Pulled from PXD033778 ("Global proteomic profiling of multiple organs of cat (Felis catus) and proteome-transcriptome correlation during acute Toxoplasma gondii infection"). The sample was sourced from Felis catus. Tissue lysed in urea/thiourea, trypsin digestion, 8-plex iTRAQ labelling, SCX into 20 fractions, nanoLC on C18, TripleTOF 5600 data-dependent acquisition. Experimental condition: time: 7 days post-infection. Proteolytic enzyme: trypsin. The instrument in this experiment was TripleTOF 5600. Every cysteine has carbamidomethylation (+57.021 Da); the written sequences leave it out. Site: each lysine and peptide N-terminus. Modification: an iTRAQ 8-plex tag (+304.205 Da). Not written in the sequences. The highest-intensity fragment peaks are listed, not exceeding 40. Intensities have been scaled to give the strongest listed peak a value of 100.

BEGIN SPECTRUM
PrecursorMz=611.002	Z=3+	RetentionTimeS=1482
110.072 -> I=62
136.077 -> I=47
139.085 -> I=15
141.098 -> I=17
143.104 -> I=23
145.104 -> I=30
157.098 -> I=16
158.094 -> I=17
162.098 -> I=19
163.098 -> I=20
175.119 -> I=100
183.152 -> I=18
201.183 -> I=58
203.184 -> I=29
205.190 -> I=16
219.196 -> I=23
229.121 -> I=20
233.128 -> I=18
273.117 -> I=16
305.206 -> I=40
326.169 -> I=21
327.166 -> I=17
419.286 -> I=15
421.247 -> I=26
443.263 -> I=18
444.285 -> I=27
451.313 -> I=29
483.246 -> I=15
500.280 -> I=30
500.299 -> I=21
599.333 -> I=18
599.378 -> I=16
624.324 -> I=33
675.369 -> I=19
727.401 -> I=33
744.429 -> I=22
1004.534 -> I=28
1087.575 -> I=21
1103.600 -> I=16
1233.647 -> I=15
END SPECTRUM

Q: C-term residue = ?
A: R, arginine.

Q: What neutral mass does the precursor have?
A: M = (m/z − 1.00728) × 3 = 1829.984 Da.

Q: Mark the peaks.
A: 175.119 y1; 136.077 immonium Y; 727.401 b4-NH3; 500.280 y4; 1004.534 b6; 421.247 b5++; 744.429 b4; 1087.575 y9; 326.169 internal-EVP; 158.094 y1-NH3; 1103.600 b7; 273.117 y2-NH3

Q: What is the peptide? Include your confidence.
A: RPGEPYVEVPLDR [0.99]

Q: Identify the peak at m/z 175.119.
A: It is y1 at m/z 175.119: the last residue (R), charge 1+.